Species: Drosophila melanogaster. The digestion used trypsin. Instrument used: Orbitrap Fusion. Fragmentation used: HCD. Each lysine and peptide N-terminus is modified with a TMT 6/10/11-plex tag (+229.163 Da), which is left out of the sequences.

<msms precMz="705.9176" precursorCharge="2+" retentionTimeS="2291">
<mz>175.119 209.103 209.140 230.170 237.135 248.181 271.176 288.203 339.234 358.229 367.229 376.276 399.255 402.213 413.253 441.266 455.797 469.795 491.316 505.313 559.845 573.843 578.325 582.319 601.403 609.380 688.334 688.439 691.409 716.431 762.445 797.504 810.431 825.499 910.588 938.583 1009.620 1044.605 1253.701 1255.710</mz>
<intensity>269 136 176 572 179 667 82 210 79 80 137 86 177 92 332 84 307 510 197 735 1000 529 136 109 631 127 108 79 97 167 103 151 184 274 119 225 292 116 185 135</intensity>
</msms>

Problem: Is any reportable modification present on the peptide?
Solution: Modifications to report: none.

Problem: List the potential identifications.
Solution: HTNIDTVIIR
Confidence: confident, 99%
Other candidates: n/a

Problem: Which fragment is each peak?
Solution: y1 (175.12); y2 (288.20); y5 (601.40); y6 (716.43); y9 (1044.61); b1 (367.23); b3 (582.32); b5 (810.43); y2-NH3 (271.18); a1 (339.23); whole tag (230.17)

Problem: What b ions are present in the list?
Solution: b1, b3 and b5.

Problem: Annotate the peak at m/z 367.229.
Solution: m/z 367.229 corresponds to b1, i.e. the first residue (H), charge 1+.